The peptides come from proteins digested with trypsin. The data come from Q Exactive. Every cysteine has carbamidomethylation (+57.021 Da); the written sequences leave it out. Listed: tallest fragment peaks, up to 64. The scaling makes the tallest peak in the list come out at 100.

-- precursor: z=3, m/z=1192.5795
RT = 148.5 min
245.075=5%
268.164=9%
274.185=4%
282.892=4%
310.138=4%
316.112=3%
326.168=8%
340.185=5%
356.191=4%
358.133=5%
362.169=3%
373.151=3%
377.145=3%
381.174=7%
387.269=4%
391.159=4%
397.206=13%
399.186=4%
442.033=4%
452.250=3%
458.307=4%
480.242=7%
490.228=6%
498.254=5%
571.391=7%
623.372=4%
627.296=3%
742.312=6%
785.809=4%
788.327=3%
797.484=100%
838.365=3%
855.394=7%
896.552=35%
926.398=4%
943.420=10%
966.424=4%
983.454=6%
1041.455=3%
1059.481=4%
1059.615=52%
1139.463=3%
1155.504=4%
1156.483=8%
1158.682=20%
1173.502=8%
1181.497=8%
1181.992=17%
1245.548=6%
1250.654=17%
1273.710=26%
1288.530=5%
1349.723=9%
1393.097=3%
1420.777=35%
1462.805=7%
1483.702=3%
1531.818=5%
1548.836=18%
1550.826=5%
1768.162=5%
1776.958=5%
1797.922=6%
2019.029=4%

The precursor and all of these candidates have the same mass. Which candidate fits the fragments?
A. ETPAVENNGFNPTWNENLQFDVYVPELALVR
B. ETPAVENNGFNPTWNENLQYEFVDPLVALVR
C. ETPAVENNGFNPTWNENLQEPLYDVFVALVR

Option A, ETPAVENNGFNPTWNENLQFDVYVPELALVR.

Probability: 0.90
Fragment matches: 274.19 y2; 387.27 y3; 458.31 y4; 571.39 y5; 797.48 y7; 896.55 y8; 1059.62 y9; 1158.68 y10; 1273.71 y11; 1420.78 y12; 1548.84 y13; 2019.03 y17; 399.19 b4; 498.25 b5; 627.30 b6; 1173.50 b11; 1531.82 y13-NH3; 310.14 b3-H2O; 381.17 b4-H2O; 480.24 b5-H2O; 1041.46 b10-H2O; 1155.50 b11-H2O; 1156.48 b11-NH3; 268.16 PAV internal; 326.17 VPE internal; 340.19 PEL internal; 356.19 NLQ internal; 358.13 ENN internal; 362.17 FDV internal; 391.16 QFD internal; 397.21 PAVE internal; 490.23 QFDV internal; 623.37 PELALV internal; 742.31 PTWNEN internal